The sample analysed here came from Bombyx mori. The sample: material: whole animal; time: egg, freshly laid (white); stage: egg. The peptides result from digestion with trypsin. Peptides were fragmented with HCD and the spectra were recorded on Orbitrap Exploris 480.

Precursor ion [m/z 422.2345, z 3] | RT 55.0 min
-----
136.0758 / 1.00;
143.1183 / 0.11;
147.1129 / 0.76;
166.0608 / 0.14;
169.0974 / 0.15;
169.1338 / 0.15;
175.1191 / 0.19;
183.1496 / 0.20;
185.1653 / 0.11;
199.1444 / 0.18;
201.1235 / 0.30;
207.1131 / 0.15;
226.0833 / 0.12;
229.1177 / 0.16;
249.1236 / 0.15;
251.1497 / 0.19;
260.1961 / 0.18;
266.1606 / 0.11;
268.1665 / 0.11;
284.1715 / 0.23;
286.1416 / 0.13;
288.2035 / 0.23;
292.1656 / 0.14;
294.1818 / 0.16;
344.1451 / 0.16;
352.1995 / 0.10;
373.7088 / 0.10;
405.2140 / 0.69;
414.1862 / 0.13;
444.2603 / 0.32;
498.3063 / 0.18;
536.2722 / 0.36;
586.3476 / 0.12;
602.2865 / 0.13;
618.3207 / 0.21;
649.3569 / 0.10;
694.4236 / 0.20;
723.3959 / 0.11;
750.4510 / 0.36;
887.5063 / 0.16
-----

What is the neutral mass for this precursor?
1263.682 Da, the result of (m/z minus 1.00728) times 3.

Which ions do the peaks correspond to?
  147.11 y1
  284.17 y2
  498.31 y4
  694.42 y6
  229.12 b2
  344.15 b3
  266.16 y2-H2O
  201.12 a2
  352.20 int. TIH

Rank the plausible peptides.
VEDLNPVTIHK, secure

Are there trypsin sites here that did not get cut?
Missed sites: 0.